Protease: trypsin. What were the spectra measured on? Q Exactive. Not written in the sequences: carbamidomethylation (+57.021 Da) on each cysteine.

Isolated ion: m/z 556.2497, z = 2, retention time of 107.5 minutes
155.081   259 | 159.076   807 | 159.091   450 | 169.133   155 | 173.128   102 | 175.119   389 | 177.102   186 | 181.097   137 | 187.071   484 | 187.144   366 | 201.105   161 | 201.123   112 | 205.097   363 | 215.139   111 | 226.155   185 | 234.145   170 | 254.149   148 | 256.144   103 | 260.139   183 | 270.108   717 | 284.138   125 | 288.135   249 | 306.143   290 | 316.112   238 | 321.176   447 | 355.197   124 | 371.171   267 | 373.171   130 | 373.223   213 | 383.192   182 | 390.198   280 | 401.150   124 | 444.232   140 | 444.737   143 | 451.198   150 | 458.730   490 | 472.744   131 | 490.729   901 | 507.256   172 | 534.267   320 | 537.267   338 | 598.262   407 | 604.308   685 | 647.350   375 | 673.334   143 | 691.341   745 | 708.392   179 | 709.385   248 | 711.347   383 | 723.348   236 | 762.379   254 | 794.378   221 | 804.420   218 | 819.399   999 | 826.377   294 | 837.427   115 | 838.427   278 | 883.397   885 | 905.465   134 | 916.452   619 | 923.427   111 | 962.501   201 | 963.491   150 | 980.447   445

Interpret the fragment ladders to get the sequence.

A neutral mass of 1110.485 Da follows from the precursor at m/z 556.2497 with charge 2+.

From a start of water plus a proton (19.018), the y ions read from the C-terminal end:
y1 175.119: +156.101 = R
y3 451.198: +276.079 = possibly E + M(+15.99)
y4 598.262: +147.064 = F
y5 711.347: +113.085 = L/I
y6 826.377: +115.030 = D
y7 883.397: +57.020 = G
y8 980.447: +97.050 = P
What is left from the last y ion to MH+: 131.05 = M

Combined: MPGDLF{276.079}R. These steps give only the mass of each gap. Each L may be isoleucine.

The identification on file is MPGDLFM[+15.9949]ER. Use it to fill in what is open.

The gap of 276.079 is M[+15.9949]E, calculated 276.078.
Its calculated mass is 1110.484 Da, and the precursor gives 1110.485.

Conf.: very high
Annotated peaks: y1 = 175.119 | a2 = 201.105 | internal-PGD = 270.108 | internal-PGDL = 383.192 | b4 = 401.150 | y3 = 451.198 | y8-CH4SO²⁺ = 458.730 | y8²⁺ = 490.729 | y4-CH4SO = 534.267 | y4 = 598.262 | y5-CH4SO = 647.350 | y5 = 711.347 | y6-CH4SO = 762.379 | y7-CH4SO = 819.399 | y6 = 826.377 | y7 = 883.397 | y8-CH4SO = 916.452 | y8 = 980.447
Likely interfering peptide: FGTISPWSSK [z=2] - b2 = 205.097 | y2 = 234.145 | b3 = 306.143 | y3 = 321.176 | y4 = 507.256 | y5 = 604.308 | y6 = 691.341 | y7 = 804.420